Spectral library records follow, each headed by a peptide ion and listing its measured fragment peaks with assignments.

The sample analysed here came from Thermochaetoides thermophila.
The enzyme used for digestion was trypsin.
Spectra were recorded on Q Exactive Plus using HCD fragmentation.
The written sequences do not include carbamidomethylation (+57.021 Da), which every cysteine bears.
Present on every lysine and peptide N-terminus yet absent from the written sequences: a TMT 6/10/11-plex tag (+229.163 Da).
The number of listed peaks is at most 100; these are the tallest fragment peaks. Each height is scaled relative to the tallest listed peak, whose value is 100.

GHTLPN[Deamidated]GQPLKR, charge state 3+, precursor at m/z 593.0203
• [110.070, 4] "imm H"
• [136.075, 3]
• [155.125, 3]
• [156.122, 3]
• [173.148, 3]
• [173.465, 17]
• [173.474, 2]
• [175.118, 12] "y1"
• [230.169, 20] "tag ion"
• [239.094, 2]
• [248.180, 7]
• [254.147, 3] "b3-H2O++"
• [263.152, 4] "b3++"
• [285.008, 5]
• [287.190, 8] "b1"
• [299.060, 3]
• [303.221, 2]
• [331.216, 5]
• [355.069, 17]
• [363.246, 4] "y4-NH3++"
• [371.760, 6] "y4++"
• [376.274, 4]
• [396.254, 3] "a2"
• [398.165, 5] "internal-PN[Deamidated]GQ"
• [398.229, 4]
• [424.248, 9] "b2"
• [448.742, 7]
• [460.750, 4]
• [463.307, 6]
• [463.798, 5]
• [464.299, 100] "y6++"
• [466.254, 2]
• [481.271, 4]
• [484.262, 4]
• [498.811, 2]
• [518.273, 3] "b8++"
• [521.814, 9] "y7++"
• [525.296, 13] "b3"
• [543.339, 3]
• [552.347, 3]
• [559.339, 4]
• [559.844, 5]
• [560.345, 11]
• [561.826, 4] "y8-NH3++"
• [566.360, 2]
• [569.996, 3]
• [570.338, 19] "y8++"
• [578.349, 3]
• [578.637, 2]
• [587.016, 11] "parent-H2O+++"
• [610.385, 6] "a4"
• [617.305, 3]
• [620.370, 6] "b4-H2O"
• [626.881, 3] "y9++"
• [627.312, 3]
• [628.436, 2] "y3-NH3"
• [638.381, 29] "b4"
• [675.334, 7]
• [677.406, 7] "y10++"
• [696.341, 3]
• [723.861, 7]
• [724.363, 8]
• [725.485, 10] "y4-NH3"
• [730.389, 4]
• [742.509, 7] "y4"
• [745.934, 4] "y11++"
• [753.475, 2]
• [769.404, 2]
• [772.478, 5]
• [773.476, 8]
• [774.459, 3]
• [774.944, 3]
• [801.968, 4] "b11++"
• [802.467, 5] "b11++ iso1"
• [802.964, 8] "b11++ iso2"
• [803.459, 10] "b11++ iso3"
• [810.970, 7]
• [811.470, 24]
• [811.968, 62]
• [823.442, 3]
• [826.964, 2]
• [840.440, 4]
• [850.460, 40] "b6"
• [907.479, 4] "b7"
• [910.571, 2] "y6-NH3"
• [920.492, 2]
• [927.594, 11] "y6"
• [956.476, 2]
• [984.556, 3]
• [985.558, 4]
• [1025.586, 3] "y7-NH3"
• [1027.513, 4]
• [1028.501, 9]
• [1031.504, 4]
• [1035.536, 3] "b8"
• [1042.620, 7] "y7"
• [1121.651, 3]
• [1122.651, 3] "y8-NH3"
• [1139.669, 22] "y8"
• [1468.802, 3]
Match probability: 99%

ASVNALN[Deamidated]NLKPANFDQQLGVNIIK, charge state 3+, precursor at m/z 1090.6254
• [121.218, 12]
• [121.223, 5]
• [121.255, 10]
• [121.292, 6]
• [136.075, 7]
• [169.097, 6] "internal-PA"
• [173.461, 12]
• [173.470, 47]
• [176.159, 7]
• [230.170, 91] "tag ion"
• [248.180, 21]
• [273.212, 13] "a1"
• [301.206, 18] "b1"
• [376.275, 70] "y1"
• [384.226, 5] "internal-LGVN"
• [388.239, 20] "b2"
• [396.646, 6]
• [459.313, 14] "a3"
• [487.306, 24] "b3"
• [489.359, 30] "y2"
• [573.355, 6] "a4"
• [585.391, 15] "internal-NLK"
• [601.350, 27] "b4"
• [602.441, 17] "y3"
• [672.385, 37] "b5"
• [700.416, 8] "internal-N[Deamidated]NLK"
• [716.486, 33] "y4"
• [728.945, 17]
• [734.436, 5] "b10-NH3++"
• [742.444, 6]
• [742.944, 74] "b10++"
• [743.446, 76] "b10++ iso1"
• [757.475, 6] "a6"
• [785.471, 41] "b6"
• [803.482, 6]
• [813.498, 5]
• [815.555, 13] "y5"
• [826.992, 11] "b12++"
• [872.576, 52] "y6"
• [884.007, 15] "b13++"
• [893.505, 5] "y14++"
• [900.496, 100] "b7"
• [928.515, 7]
• [944.051, 7]
• [957.544, 13] "b14++"
• [985.662, 28] "y7"
• [998.586, 6]
• [1007.052, 11]
• [1014.542, 12] "b8"
• [1015.058, 46] "b15++"
• [1015.558, 75] "b15++ iso1"
• [1067.615, 6]
• [1072.132, 6] "y15++"
• [1072.636, 22]
• [1076.298, 6]
• [1079.083, 16] "b16++"
• [1079.290, 6]
• [1079.598, 24]
• [1084.622, 5] "parent-H2O+++"
• [1084.956, 40] "parent-NH3+++"
• [1088.101, 8]
• [1113.722, 5] "y8"
• [1114.715, 5]
• [1127.619, 7] "b9"
• [1128.640, 9]
• [1129.177, 10]
• [1129.622, 12]
• [1143.116, 25] "b17++"
• [1177.181, 9] "y17-NH3++"
• [1178.676, 8]
• [1185.700, 39] "y17++"
• [1186.198, 81] "y17++ iso1"
• [1199.660, 15] "b18++"
• [1200.159, 31] "b18++ iso1"
• [1224.753, 9] "y9-NH3"
• [1225.318, 5]
• [1228.168, 9] "b19++"
• [1235.704, 5]
• [1241.785, 25] "y9"
• [1243.215, 13] "y18++"
• [1243.706, 30] "y18++ iso1"
• [1258.683, 5]
• [1277.702, 7] "b20++"
• [1299.749, 5] "y19++"
• [1328.754, 6]
• [1335.219, 22]
• [1335.740, 10]
• [1357.799, 5]
• [1391.774, 7]
• [1440.298, 5]
• [1442.318, 5]
• [1484.874, 11] "b10"
• [1485.867, 16] "y11-H2O"
• [1503.849, 6]
• [1521.372, 10]
• [1547.859, 5]
• [1556.387, 6]
• [1556.882, 19]
• [1786.003, 11] "y14"
• [1932.095, 11]
Match probability: 99%

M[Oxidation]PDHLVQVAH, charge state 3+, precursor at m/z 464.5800
• [110.071, 98] "imm H"
• [149.534, 3]
• [149.541, 4]
• [149.548, 6]
• [149.554, 15]
• [149.561, 9]
• [149.567, 8]
• [149.574, 4]
• [156.076, 100] "y1"
• [173.466, 8]
• [175.118, 3]
• [185.164, 3]
• [200.139, 3]
• [209.103, 6] "y2-H2O"
• [223.063, 9]
• [227.113, 31] "y2"
• [228.134, 16]
• [230.170, 24] "tag ion"
• [248.180, 19]
• [251.149, 3]
• [260.204, 4]
• [272.143, 4]
• [299.170, 3] "internal-QVA"
• [308.673, 6]
• [313.207, 4]
• [317.678, 17]
• [322.671, 5]
• [325.201, 14]
• [326.182, 11] "y3"
• [327.202, 6] "internal-VQV"
• [331.676, 36]
• [340.672, 7]
• [341.218, 8] "internal-LVQ"
• [348.880, 19]
• [349.677, 41]
• [359.028, 10]
• [359.737, 3]
• [361.025, 33]
• [363.675, 48] "b4++"
• [365.237, 3]
• [372.875, 10]
• [374.221, 3]
• [376.275, 42]
• [377.205, 13] "b1"
• [381.218, 3]
• [381.552, 3]
• [388.218, 15]
• [398.238, 3] "internal-VQVA"
• [402.229, 3] "y7++"
• [406.220, 8]
• [420.217, 29] "b5++"
• [424.261, 5]
• [427.287, 3]
• [429.088, 5]
• [430.245, 3]
• [431.086, 10]
• [436.229, 5] "y4-H2O"
• [437.212, 7] "y4-NH3"
• [437.753, 9]
• [440.286, 4] "internal-LVQV"
• [443.248, 5] "parent-CH4SO+++"
• [446.266, 3] "a2"
• [447.312, 4]
• [454.241, 7] "y4"
• [456.255, 3]
• [469.751, 16] "b6++"
• [474.292, 8]
• [475.343, 4]
• [478.263, 5]
• [486.747, 3]
• [487.300, 3]
• [489.359, 23]
• [501.781, 19]
• [509.810, 6]
• [519.785, 3]
• [525.286, 60] "b3-CH4SO"
• [533.780, 17] "b7++"
• [551.314, 3]
• [553.308, 23] "y5"
• [558.809, 40]
• [560.396, 6]
• [580.837, 3]
• [589.284, 24] "b3"
• [594.327, 15]
• [616.406, 5]
• [616.907, 9]
• [618.415, 5]
• [621.875, 3]
• [623.340, 3]
• [629.847, 3]
• [631.433, 3]
• [634.353, 4]
• [644.335, 4]
• [662.345, 21] "b4-CH4SO"
• [666.394, 9] "y6"
• [726.342, 24] "b4"
• [775.426, 4] "b5-CH4SO"
• [839.427, 3] "b5"
• [874.495, 3] "b6-CH4SO"
• [938.494, 4] "b6"
Match probability: 99%

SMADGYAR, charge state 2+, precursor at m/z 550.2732
• [105.046, 2]
• [110.071, 4]
• [112.087, 5] "imm R-NH3"
• [114.066, 4]
• [115.087, 3]
• [116.071, 4]
• [136.076, 25] "imm Y"
• [157.108, 1] "y1-H2O"
• [158.092, 11] "y1-NH3"
• [167.055, 2]
• [173.149, 3]
• [173.461, 1]
• [173.470, 4]
• [175.119, 43] "y1"
• [186.123, 1]
• [186.153, 3]
• [188.160, 2]
• [193.097, 2]
• [225.043, 2]
• [229.130, 17] "y2-NH3"
• [229.167, 2]
• [230.170, 31] "tag ion"
• [239.095, 6]
• [246.155, 4] "y2"
• [248.181, 8]
• [272.192, 2]
• [289.207, 5] "a1"
• [295.102, 2]
• [299.060, 3]
• [317.202, 10] "b1"
• [317.656, 2]
• [346.167, 2]
• [371.168, 3]
• [376.276, 4]
• [392.193, 2] "y3-NH3"
• [420.247, 3] "a2"
• [431.203, 2]
• [447.312, 2]
• [448.243, 10] "b2"
• [449.211, 3] "y4-NH3"
• [466.241, 100] "y4"
• [473.327, 6]
• [473.951, 2]
• [491.284, 1] "a3"
• [493.262, 2]
• [499.818, 7]
• [504.335, 2]
• [518.785, 12]
• [519.280, 10] "b3"
• [527.271, 1]
• [528.328, 3]
• [528.825, 3]
• [529.263, 3]
• [535.267, 2]
• [536.306, 3]
• [541.269, 11] "parent-H2O++"
• [541.316, 2]
• [541.816, 2]
• [544.997, 1]
• [562.321, 4]
• [564.238, 2] "y5-NH3"
• [581.268, 3] "y5"
• [588.319, 2]
• [606.313, 2] "a4"
• [616.296, 1] "b4-H2O"
• [617.347, 1]
• [633.302, 3]
• [634.307, 79] "b4"
• [652.304, 9] "y6"
• [660.354, 4]
• [689.411, 2]
• [689.913, 2]
• [690.331, 3]
• [691.328, 54] "b5"
• [702.411, 2]
• [710.423, 4]
• [728.486, 4]
• [744.883, 2]
• [745.379, 5]
• [759.420, 2]
• [783.346, 12] "y7"
• [826.398, 23] "a6"
• [836.383, 2] "b6-H2O"
• [853.391, 2]
• [854.392, 37] "b6"
• [870.378, 18]
• [881.442, 1]
• [897.435, 4] "a7"
• [924.395, 3]
• [925.431, 15] "b7"
• [927.403, 8]
• [941.413, 10]
• [941.518, 3]
• [942.414, 36]
• [942.515, 3]
• [943.530, 3]
• [944.425, 47]
• [945.424, 75]
• [945.535, 3]
• [973.416, 2]
Match probability: 99%

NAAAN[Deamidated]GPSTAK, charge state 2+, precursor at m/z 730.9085
• [145.188, 1]
• [159.103, 1]
• [173.149, 2]
• [173.464, 15]
• [173.474, 5]
• [175.156, 1]
• [203.519, 1]
• [230.170, 18] "tag ion"
• [247.197, 2]
• [248.180, 6]
• [255.145, 1]
• [272.924, 1]
• [316.217, 1] "a1"
• [324.750, 1]
• [343.805, 1]
• [344.212, 12] "b1"
• [354.221, 1]
• [375.272, 2]
• [376.274, 11] "y1"
• [387.254, 5] "a2"
• [396.184, 2]
• [396.905, 2]
• [396.944, 2]
• [396.978, 2]
• [397.010, 2]
• [415.249, 15] "b2"
• [429.262, 1]
• [447.312, 7] "y2"
• [458.291, 3] "a3"
• [485.288, 1]
• [486.286, 21] "b3"
• [488.015, 1]
• [529.328, 2] "a4"
• [538.259, 1]
• [548.362, 5] "y3"
• [556.323, 2]
• [557.324, 19] "b4"
• [560.886, 1]
• [568.901, 1]
• [575.333, 4]
• [632.340, 2]
• [634.348, 1]
• [635.345, 2]
• [635.395, 1] "y4"
• [648.388, 2]
• [655.325, 2] "b5-NH3"
• [662.450, 2]
• [663.589, 1]
• [671.347, 3]
• [672.351, 81] "b5"
• [701.375, 2]
• [706.866, 1]
• [708.400, 2]
• [708.900, 5]
• [713.411, 3]
• [721.904, 10] "parent-H2O++"
• [722.400, 13] "parent-NH3++"
• [725.672, 1]
• [745.441, 2]
• [771.455, 3] "y6-H2O"
• [772.468, 1]
• [788.460, 3]
• [789.466, 100] "y6"
• [796.725, 1]
• [807.701, 1]
• [813.435, 1]
• [816.992, 1]
• [829.592, 1]
• [858.488, 2]
• [864.771, 1]
• [867.443, 1]
• [870.728, 1]
• [887.468, 2] "y7-NH3"
• [904.492, 27] "y7"
• [909.972, 1]
• [931.498, 2]
• [937.046, 1]
• [975.529, 13] "y8"
• [985.506, 2]
• [1014.504, 2] "b9"
• [1023.170, 2]
• [1046.568, 8] "y9"
• [1085.537, 3] "b10"
• [1103.551, 3]
• [1117.604, 7] "y10"
• [1125.176, 2]
• [1205.089, 1]
• [1205.510, 1]
• [1227.062, 1]
• [1231.644, 5]
• [1247.464, 1]
• [1286.661, 3]
• [1288.670, 3]
• [1291.978, 1]
• [1302.687, 5]
• [1303.683, 20]
• [1305.690, 14]
• [1306.691, 23]
• [1433.737, 2]
• [1450.955, 1]
Match probability: 98%